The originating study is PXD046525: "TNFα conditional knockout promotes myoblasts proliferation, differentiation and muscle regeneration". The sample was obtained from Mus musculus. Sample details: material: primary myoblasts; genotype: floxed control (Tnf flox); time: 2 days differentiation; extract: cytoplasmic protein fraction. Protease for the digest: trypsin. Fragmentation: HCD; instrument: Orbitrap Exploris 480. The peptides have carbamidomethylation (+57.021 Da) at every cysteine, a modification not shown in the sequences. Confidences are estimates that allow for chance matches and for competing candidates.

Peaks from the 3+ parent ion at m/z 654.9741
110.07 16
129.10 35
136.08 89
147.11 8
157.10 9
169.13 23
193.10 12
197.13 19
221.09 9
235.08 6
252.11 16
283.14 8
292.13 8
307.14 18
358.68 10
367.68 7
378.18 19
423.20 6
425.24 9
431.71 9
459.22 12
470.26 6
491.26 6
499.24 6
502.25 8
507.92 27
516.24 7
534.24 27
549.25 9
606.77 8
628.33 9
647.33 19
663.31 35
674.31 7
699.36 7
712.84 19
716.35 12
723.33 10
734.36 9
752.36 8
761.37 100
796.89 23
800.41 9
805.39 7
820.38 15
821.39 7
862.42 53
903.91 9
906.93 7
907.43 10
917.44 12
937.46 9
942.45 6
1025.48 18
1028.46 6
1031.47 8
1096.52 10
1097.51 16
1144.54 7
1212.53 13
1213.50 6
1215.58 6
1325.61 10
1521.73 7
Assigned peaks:
m/z 110.07: Imm-H
m/z 129.10: a2
m/z 136.08: Imm-Y
m/z 147.11: y1
m/z 157.10: b2
m/z 459.22: y8(2+)
m/z 723.33: y6
m/z 820.38: y7
m/z 903.91: y16(2+)
m/z 917.44: y8
m/z 1028.46: b10-H2O
Candidate: GVSTVFHCASPPPYSNN[+0.9840]K
Conf.: 55%
Runners-up: GVSTVFHCASPPPYSN[+0.9840]NK (confidence 20%)
The peaks do not settle the modification site.